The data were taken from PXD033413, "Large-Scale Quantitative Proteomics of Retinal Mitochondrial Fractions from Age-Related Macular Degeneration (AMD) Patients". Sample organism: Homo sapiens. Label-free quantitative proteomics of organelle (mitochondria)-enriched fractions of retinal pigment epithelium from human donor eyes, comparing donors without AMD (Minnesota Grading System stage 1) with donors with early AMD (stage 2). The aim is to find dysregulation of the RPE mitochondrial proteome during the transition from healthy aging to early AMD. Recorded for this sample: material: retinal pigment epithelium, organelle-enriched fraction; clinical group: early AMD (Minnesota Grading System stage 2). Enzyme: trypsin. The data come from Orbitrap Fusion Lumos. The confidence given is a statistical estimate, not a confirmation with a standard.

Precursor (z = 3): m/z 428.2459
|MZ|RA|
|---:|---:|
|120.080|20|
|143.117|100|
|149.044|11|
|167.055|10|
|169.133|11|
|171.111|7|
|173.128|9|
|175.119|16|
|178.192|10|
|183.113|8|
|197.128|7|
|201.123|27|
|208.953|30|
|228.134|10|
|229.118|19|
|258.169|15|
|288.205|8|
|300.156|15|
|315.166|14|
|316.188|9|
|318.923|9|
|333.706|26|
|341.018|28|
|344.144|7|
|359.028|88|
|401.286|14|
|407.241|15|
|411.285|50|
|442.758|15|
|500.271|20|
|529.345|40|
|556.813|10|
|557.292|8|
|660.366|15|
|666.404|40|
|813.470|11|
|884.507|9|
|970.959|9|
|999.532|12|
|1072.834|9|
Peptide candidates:
1. GIIDAFHQIIR (99%)
Molecular formula: C59H95N17O15 | Theoretical neutral mass: 1281.7194 Da | Backbone bonds with an ion: 9 of 10 | Taxon: Homo sapiens | Stretches of unproven order: G1-I2
Peak annotations: 175.119 y1 | 288.205 y2 | 401.286 y3 | 529.345 y4 | 666.404 y5 | 333.706 y5^2 | 813.470 y6 | 407.241 y6^2 | 884.507 y7 | 442.758 y7^2 | 999.532 y8 | 500.271 y8^2 | 556.813 y9^2 | 171.111 b2 | 143.117 a2 | 201.123 internal-ID-CO | 229.118 internal-ID | 300.156 internal-IDA | 120.080 imm(F)